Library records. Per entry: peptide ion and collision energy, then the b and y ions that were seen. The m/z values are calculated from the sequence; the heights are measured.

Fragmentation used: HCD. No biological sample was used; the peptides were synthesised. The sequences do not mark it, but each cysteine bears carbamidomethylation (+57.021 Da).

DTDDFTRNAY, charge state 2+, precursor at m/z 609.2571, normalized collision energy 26
182.081=0.59 y1+
217.082=0.55 b2+
253.118=0.15 y2+
332.109=0.18 b3+
367.161=0.04 y3+
386.193=0.02 y6++
426.180=0.02 b7++
447.136=0.26 b4+
483.202=0.15 b8++
501.220=0.03 y8++
518.720=0.33 b9++
523.262=0.26 y4+
551.744=0.02 y9++
594.204=0.09 b5+
624.310=0.59 y5+
695.252=0.03 b6+
771.378=0.46 y6+
851.353=0.20 b7+
886.405=0.50 y7+
965.396=0.27 b8+
1001.432=1.00 y8+
1036.433=0.65 b9+

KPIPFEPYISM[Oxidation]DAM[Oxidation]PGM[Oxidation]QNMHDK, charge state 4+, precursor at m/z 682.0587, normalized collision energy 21
147.113=0.02 y1+
226.155=0.03 b2+
339.239=0.16 b3+
356.705=0.04 b6++
405.231=0.18 b7++
436.292=0.02 b4+
486.763=0.17 b8++
518.533=0.06 y13+++
537.229=0.09 y9++
543.305=0.36 b9++
547.544=0.30 y14+++
583.360=0.04 b5+
585.239=0.19 y15+++
586.821=0.12 b10++
610.746=0.06 y10++
646.265=0.08 y11++
660.339=0.04 b11++
671.944=0.44 y17+++
703.779=0.24 y12++
712.403=0.35 b6+
717.852=0.04 b12++
753.371=0.02 b13++
777.296=0.22 y13++
796.332=0.06 y20+++
809.456=0.04 b7+
820.812=1.00 y14++
826.889=0.02 b14++
875.415=0.04 b15++
877.354=0.19 y15++
958.886=0.05 y16++
972.519=0.38 b8+
1007.412=0.10 y17++
1073.450=0.08 y9+
1085.603=0.13 b9+
1172.635=0.01 b10+

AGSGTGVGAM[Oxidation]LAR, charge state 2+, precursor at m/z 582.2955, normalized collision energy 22
129.066=0.01 b2+
175.119=0.08 y1+
216.098=0.04 b3+
246.156=0.07 y2+
273.119=0.04 b4+
359.240=0.05 y3+
367.205=0.01 y7++
374.167=0.15 b5+
395.716=0.01 y8++
431.188=0.05 b6+
446.239=0.05 y9++
474.750=0.10 y10++
506.276=0.08 y4+
518.266=0.21 y11++
530.257=0.19 b7+
546.777=0.08 y12++
577.313=0.13 y5+
587.278=0.03 b8+
634.334=1.00 y6+
658.315=0.02 b9+
733.403=0.17 y7+
790.424=0.48 y8+
805.351=0.02 b10+
891.472=0.11 y9+
918.435=0.02 b11+
948.493=0.06 y10+
989.472=0.03 b12+
1035.525=0.01 y11+

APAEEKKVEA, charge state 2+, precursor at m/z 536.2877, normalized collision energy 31
169.097=0.24 b2+
240.134=0.09 b3+
452.243=0.15 y8++
491.764=0.18 b9++
500.769=1.00 y9++
832.441=0.17 y7+
903.478=0.21 y8+

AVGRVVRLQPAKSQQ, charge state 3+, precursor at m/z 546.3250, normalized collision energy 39
147.076=0.48 y1+
171.113=0.12 b2+
228.134=0.01 b3+
275.135=0.02 y2+
329.680=0.01 y6++
362.167=0.01 y3+
369.740=0.10 b7++
384.235=0.08 b4+
426.282=0.05 b8++
483.304=0.02 b5+
490.312=0.53 b9++
538.838=0.08 b10++
574.357=1.00 b11++
582.372=0.04 b6+
627.370=0.01 y11++
638.404=0.79 b12++
658.352=0.05 y6+
681.920=0.14 b13++
745.949=0.18 b14++
851.557=0.01 b8+
979.616=0.01 b9+
1076.669=0.01 b10+
1147.706=0.03 b11+

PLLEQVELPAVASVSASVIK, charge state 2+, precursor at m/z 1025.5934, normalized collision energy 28
147.113=0.04 y1+
211.144=0.21 b2+
260.197=0.04 y2+
324.228=0.15 b3+
446.297=0.04 y4+
453.271=0.24 b4+
517.334=0.02 y5+
581.329=0.30 b5+
604.366=0.07 y6+
680.398=0.31 b6+
703.435=0.02 y7+
790.467=0.11 y8+
809.440=0.35 b7+
861.504=0.13 y9+
922.524=0.43 b8+
960.572=0.05 y10+
1031.609=0.04 y11+
1090.614=0.03 b10+
1128.662=1.00 y12+
1189.683=0.03 b11+
1241.746=0.19 y13+
1260.720=0.02 b12+
1370.789=0.30 y14+
1469.857=0.12 y15+
1597.916=0.06 y16+
1726.958=0.05 y17+

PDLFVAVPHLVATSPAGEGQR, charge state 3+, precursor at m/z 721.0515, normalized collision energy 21
213.087=0.39 b2+
326.171=0.43 b3+
357.680=0.16 y7++
401.196=0.05 y8++
473.239=0.31 b4+
488.766=0.18 b9++
545.308=0.40 b10++
572.308=0.27 b5+
594.842=0.31 b11++
630.361=0.23 b12++
643.345=0.17 b6+
680.885=0.12 b13++
710.371=1.00 y14++
714.353=0.68 y7+
724.401=0.25 b14++
742.413=0.26 b7+
759.905=0.28 y15++
795.423=0.78 y16++
801.385=0.13 y8+
808.446=0.16 b16++
836.956=0.20 b17++
844.958=0.71 y17++
902.433=0.21 y9+
918.492=0.67 y18++
973.470=0.23 y10+
975.034=0.62 y19++
1032.547=0.09 y20++
1072.538=0.14 y11+

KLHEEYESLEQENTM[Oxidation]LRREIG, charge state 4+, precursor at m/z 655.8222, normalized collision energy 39
127.087=0.25 b3+++
189.123=0.30 y2+
242.186=0.19 b2+
319.169=0.38 b5++
379.245=0.29 b3+
465.222=0.44 b7++
474.267=0.39 y4+
496.271=0.11 y8++
508.288=0.42 b4+
508.738=0.44 b8++
553.293=0.54 y9++
617.814=0.37 y10++
637.330=0.61 b5+
681.843=0.52 y11++
746.365=1.00 y12++
800.394=0.40 b6+
802.907=0.20 y13++
846.423=0.33 y14++
929.436=0.24 b7+
1016.468=0.32 b8+

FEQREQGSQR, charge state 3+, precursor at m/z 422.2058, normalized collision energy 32
175.119=0.17 y1+
277.118=0.04 b2+
303.178=0.03 y2+
390.210=0.03 y3+
430.720=0.10 y7++
447.231=0.18 y4+
494.750=1.00 y8++
559.271=0.85 y9++
575.290=0.04 y5+
704.332=0.09 y6+